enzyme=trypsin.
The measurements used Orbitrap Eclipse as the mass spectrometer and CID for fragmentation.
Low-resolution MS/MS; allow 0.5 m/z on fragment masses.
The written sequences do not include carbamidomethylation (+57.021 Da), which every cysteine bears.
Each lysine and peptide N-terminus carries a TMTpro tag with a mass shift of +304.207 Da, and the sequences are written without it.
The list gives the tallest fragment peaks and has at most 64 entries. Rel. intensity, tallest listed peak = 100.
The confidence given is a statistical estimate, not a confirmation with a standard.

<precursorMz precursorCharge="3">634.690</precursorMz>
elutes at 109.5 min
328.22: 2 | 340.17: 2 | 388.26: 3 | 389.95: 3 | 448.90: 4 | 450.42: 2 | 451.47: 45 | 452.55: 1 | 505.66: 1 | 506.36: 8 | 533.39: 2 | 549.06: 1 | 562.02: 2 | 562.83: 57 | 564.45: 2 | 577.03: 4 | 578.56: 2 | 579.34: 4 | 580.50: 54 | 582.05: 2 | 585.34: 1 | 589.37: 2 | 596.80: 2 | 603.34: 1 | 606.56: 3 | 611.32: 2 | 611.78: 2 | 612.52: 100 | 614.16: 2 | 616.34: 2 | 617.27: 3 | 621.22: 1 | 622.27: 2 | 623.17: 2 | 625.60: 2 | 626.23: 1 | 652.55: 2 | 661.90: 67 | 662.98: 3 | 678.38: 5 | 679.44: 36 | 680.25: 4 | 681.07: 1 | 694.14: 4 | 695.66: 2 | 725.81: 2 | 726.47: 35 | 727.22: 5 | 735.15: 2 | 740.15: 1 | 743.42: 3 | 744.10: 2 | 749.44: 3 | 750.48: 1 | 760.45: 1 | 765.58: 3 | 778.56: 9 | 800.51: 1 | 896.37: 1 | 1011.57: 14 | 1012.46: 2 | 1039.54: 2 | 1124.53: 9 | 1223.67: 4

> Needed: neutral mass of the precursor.
The value is 1901.048 Da, the product of (m/z − 1.00728) and 3.

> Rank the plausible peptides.
SIEMMDIVVEK
Confidence: near certain, 99%

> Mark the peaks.
451.47 -> y1, 580.50 -> y2, 679.44 -> y3, 778.56 -> y4, 389.95 -> y4 2+, 765.58 -> b4, 448.90 -> b5 2+, 1011.57 -> b6, 506.36 -> b6 2+, 1124.53 -> b7, 562.83 -> b7 2+, 1223.67 -> b8, 612.52 -> b8 2+, 661.90 -> b9 2+, 726.47 -> b10 2+, 616.34 -> b3-H2O, 606.56 -> a3, 452.55 -> y1 13C, 680.25 -> y3 13C, 1012.46 -> b6 13C

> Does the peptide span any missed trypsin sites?
No missed cleavages.

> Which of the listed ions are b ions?
b4, b5, b6, b7, b8, b9 and b10.